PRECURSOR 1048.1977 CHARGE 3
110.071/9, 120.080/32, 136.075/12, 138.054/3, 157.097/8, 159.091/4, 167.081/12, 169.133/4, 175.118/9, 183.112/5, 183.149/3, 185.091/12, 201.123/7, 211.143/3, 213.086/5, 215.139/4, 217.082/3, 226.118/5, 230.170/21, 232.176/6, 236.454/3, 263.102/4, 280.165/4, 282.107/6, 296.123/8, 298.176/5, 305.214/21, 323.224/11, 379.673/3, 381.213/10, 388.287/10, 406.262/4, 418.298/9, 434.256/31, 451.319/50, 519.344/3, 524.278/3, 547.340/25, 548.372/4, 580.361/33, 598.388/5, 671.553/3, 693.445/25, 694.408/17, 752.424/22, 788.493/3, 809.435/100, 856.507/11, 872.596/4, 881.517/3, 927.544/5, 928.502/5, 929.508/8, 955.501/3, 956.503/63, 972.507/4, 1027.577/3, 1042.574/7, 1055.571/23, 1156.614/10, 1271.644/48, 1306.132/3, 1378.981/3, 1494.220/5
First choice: (tmtpro)-ELFDFVTDPSITADNMDAYLEK(tmtpro) 99%
Elemental formula: C129[13C]14H218N26[15N]4O46S | Theoretical neutral mass: 3141.5713 Da | Precursor mass error: -0.0 ppm | Backbone bonds with an ion: 14 of 21 | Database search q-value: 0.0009 | From protein: Serine/threonine-protein kinase RIO1 (Riok1, Q922Q2) | Protein positions: 379-400 | Species: Mus musculus | Neutral mass: 3141.571 Da | Residues whose order the peaks leave open: P9-M16
Peaks accounted for: 809.435 is b4, 956.503 is b5, 451.319 is y1, 1271.644 is b8, 580.361 is y2, 120.080 is F immonium, 434.256 is b1, 547.340 is b2, 693.445 is y3, 1055.571 is b6, 305.214 is whole tag, 694.408 is b3, 167.081 is internal PS-H2O, 185.091 is internal PS, 136.075 is Y immonium, 856.507 is y4, 1156.614 is b7, 157.097 is internal PS-CO, 201.123 is internal VT, 1042.574 is y6, 213.086 is internal DP, 183.112 is internal VT-H2O, 927.544 is y5, 928.502 is a5, 298.176 is internal PSI, 280.165 is internal PSI-H2O, 406.262 is a1, 263.102 is internal FD, 215.139 is internal IT, 217.082 is internal TD, 1027.577 is a6, 519.344 is a2

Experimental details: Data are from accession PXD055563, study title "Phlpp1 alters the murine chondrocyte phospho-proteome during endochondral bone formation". Sample: Mus musculus. Experimental condition: material: chondrocytes; extract: total protein (unenriched); fraction: 12. Proteins were digested with trypsin. Run on Orbitrap Fusion Lumos.